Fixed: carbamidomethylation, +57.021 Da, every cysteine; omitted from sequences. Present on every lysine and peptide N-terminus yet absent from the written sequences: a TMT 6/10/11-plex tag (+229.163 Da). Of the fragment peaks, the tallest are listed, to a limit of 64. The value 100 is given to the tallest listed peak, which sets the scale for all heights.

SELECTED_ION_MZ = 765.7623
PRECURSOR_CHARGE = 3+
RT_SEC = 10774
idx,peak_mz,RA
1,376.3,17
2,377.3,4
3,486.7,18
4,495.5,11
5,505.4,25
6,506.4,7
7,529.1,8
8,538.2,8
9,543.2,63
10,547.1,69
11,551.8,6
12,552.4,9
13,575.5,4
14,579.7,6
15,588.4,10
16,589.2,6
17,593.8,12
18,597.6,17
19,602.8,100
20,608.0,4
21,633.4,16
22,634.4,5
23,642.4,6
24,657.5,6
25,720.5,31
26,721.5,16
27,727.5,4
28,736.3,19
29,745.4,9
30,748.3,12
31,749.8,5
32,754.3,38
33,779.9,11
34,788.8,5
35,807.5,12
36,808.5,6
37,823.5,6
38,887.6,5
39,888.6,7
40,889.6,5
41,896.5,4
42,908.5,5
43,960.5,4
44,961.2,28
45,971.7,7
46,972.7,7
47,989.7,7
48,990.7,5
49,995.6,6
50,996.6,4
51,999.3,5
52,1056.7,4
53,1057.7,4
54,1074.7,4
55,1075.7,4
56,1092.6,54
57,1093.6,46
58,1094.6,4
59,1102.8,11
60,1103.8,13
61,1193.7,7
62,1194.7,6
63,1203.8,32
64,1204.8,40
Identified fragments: 376.3: y1, 377.3: y1 isotope, 495.5: b7^2, 505.4: y2, 506.4: y2 isotope, 543.2: b8-18^2, 547.1: y8^2, 588.4: y9-18^2, 597.6: y9^2, 602.8: b9^2, 633.4: y3, 634.4: y3 isotope, 720.5: y4 or b4, 745.4: b12^2, 807.5: y5, 808.5: y5 isotope, 888.6: b6, 889.6: b6 isotope, 908.5: y6, 971.7: b7-18, 989.7: b7, 990.7: b7 isotope, 995.6: y7, 996.6: y7 isotope, 1092.6: y8, 1093.6: y8 isotope, 1102.8: b8, 1193.7: y9, 1194.7: y9 isotope, 1203.8: b9
ID: VLMFPATLTPSTSSQEK (99%)
Chemical formula: C97[13C]8H173N21[15N]2O31S
Calculated monoisotopic mass: 2294.2598 Da
Precursor error: +2.3 ppm
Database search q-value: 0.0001
Protein: Aftiphilin (AFTPH, Q6ULP2)
Location: 917-933
Observed mass: 2294.265 Da

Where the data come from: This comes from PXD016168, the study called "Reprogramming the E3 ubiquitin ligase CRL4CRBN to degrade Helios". This sample is of Homo sapiens origin. Sample details: run type: fraction series; strain: Jurkat; material: cells; health: T-cell acute lymphoblastic leukemia cell line; time: 4 hours; tmt channels: vehicle (DMSO) x3, ALV1 1 µM, ALV2 1 µM; fraction: 11. Enzyme used for proteolysis: trypsin. The peptide ions were fragmented by CID; the mass spectrometer was Orbitrap Fusion Lumos. Fragments were measured at unit resolution, so match them within 0.5 m/z.